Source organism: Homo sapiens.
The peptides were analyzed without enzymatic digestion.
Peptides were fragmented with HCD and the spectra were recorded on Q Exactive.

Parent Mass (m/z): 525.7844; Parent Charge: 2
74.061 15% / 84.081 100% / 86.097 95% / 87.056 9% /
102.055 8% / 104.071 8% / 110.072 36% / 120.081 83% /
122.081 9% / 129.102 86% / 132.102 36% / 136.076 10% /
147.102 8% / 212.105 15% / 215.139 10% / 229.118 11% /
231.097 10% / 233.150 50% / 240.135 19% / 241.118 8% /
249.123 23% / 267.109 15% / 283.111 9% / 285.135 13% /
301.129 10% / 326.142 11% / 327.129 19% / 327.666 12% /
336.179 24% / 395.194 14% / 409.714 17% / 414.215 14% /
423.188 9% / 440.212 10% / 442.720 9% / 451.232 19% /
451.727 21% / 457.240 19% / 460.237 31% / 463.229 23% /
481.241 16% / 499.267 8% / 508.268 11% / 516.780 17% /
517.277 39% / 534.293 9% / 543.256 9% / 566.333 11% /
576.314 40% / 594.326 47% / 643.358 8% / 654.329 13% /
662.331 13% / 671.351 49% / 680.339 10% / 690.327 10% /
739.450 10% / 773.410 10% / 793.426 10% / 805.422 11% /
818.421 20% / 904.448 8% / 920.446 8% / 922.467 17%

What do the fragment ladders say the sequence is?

The precursor has m/z 525.7844 and charge 2+, which gives a neutral mass of 1049.554 Da.

y series, read from the C-terminus, beginning at water plus a proton (19.018):
y1 132.102: +113.084 = L/I
y2 233.150: +101.048 = T
y4 517.277: +284.127 = a gap that could be F + H
y5 680.339: +163.062 = Y
y6 793.426: +113.087 = L/I
y7 922.467: +129.041 = E
Remainder from the last y ion to MH+: 128.09 = K

Stepping through the b ions from the N-terminus, beginning from a proton (1.007):
b ion 534.293: +533.286 = an unresolved gap
b ion 671.351: +137.058 = H
b ion 818.421: +147.070 = F
Beyond the last b ion, up to the whole peptide (MH+, less water): 214.13 = a gap that could be L/I + T

Matched to KEIYHFTL, 1049.555 Da calc. Caveat: nothing in these steps tells L from I.

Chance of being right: 99%
Fragment matches: 84.081 (Imm-K-NH3) | 86.097 (Imm-L/I) | 120.081 (Imm-F) | 233.150 (y2) | 671.351 (b5) | 517.277 (y4) | 110.072 (Imm-H) | 132.102 (y1) | 460.237 (b7++) | 336.179 (b5++) | 249.123 (int FT) | 451.727 (b7-NH3++) | 818.421 (b6) | 451.232 (b7-H2O++) | 240.135 (b2-H2O) | 922.467 (y7) | 409.714 (b6++) | 516.780 (precursor-H2O++) | 74.061 (Imm-T) | 414.215 (int IYH) | 662.331 (y5-H2O) | 285.135 (int HF) | 654.329 (b5-NH3) | 327.666 (b5-NH3++) | 136.076 (Imm-Y) | 301.129 (int YH) | 793.426 (y6) | 215.139 (y2-H2O) | 680.339 (y5) | 543.256 (int EIYH) | 534.293 (b4) | 499.267 (y4-H2O) | 102.055 (Imm-E) | 241.118 (b2-NH3) | 643.358 (a5)
Looks chimeric with: HELTIPNNL (2+, m/z 525.78): 267.109 (b2) | 457.240 (y4) | 481.241 (b4) | 594.326 (b5) | 805.422 (b7)